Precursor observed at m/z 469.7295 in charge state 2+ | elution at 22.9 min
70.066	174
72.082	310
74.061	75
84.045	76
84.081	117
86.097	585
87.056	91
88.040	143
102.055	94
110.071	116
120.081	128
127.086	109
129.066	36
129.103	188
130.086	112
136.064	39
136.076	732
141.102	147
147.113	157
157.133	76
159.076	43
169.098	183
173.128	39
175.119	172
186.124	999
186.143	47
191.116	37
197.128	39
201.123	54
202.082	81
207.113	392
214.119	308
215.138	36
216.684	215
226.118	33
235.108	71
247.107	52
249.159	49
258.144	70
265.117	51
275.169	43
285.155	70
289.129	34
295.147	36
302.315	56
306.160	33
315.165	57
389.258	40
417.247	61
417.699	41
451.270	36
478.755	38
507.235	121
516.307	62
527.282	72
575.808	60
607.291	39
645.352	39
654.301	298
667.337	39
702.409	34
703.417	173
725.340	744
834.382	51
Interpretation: NVAFSNMR
Confidence: high
Other contenders: none close
Elemental formula: C39H63N13O12S
Monoisotopic mass: 937.4440 Da
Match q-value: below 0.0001
From protein: 60S ribosomal protein L13 (QR46_2621, A0A132NTI3)
Location: 41-48
Species: Giardia duodenalis
Measured neutral mass: 937.444 Da
Fragment ions: y1 at 175.119, y2 at 306.160, y4 at 507.235, y5 at 654.301, y6 at 725.340, b2 at 214.119, b3 at 285.155, y2-NH3 at 289.129, a1 at 87.056, a2 at 186.124, immonium V at 72.082, immonium F at 120.081

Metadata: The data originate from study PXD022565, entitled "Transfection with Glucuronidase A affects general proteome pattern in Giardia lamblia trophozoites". Sample origin: Giardia duodenalis assemblage B. Sample details: strain: WBC6; material: trophozoites; genotype: wild type (untransfected); medium: modified TYI-S-33. Protein digestion was performed with trypsin. Fragmentation was carried out by HCD, with Q Exactive HF as the instrument.